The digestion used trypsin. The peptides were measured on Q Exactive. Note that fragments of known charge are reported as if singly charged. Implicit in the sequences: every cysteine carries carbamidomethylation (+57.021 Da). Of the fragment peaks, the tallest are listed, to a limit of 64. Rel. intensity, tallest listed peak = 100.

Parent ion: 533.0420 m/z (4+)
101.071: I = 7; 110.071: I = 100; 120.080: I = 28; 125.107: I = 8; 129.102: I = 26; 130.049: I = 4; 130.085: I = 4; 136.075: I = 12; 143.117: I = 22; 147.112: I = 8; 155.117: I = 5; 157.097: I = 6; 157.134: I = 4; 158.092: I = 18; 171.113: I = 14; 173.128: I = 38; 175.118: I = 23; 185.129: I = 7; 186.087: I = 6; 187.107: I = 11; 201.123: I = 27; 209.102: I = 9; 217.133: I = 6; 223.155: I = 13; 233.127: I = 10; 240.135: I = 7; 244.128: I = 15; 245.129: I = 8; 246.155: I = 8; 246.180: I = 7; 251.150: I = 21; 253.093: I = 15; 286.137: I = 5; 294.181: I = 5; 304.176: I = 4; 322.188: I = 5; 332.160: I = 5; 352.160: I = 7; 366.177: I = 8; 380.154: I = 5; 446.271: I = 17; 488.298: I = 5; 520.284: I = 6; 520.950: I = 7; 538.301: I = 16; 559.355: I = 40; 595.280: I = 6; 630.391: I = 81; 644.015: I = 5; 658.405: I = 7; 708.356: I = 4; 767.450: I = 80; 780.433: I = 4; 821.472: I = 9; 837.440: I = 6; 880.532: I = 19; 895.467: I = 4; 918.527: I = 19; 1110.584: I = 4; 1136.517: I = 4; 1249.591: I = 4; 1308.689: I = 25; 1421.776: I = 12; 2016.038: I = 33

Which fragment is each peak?
175.118 y1; 246.155 y2; 446.271 y4; 559.355 y5; 630.391 y6; 767.450 y7; 880.532 y8; 294.181 y8(3+); 1308.689 y12; 1421.776 y13; 520.284 y14(3+); 837.440 y15(2+); 2016.038 y19; 201.123 b2; 158.092 y1-NH3; 240.135 b3-H2O; 173.128 a2; 129.102 int. GV-CO; 157.097 int. GV; 157.134 int. LA-CO; 185.129 int. LA; 209.102 int. HA; 223.155 int. HL-CO; 244.128 int. SGV; 251.150 int. HL; 253.093 int. DH; 322.188 int. HLA; 352.160 int. VDH; 366.177 int. DHL; 101.071 Imm-Q; 110.071 Imm-H

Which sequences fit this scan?
LSGVVDHLAQNDLHALSLAR (99%)

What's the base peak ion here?
Peak at m/z 110.071, assigned Imm-H: the immonium ion of histidine.

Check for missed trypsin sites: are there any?
None were missed.

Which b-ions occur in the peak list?
b2.

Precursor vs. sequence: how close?
Calculated m/z: 533.0420; error: 0.0 ppm.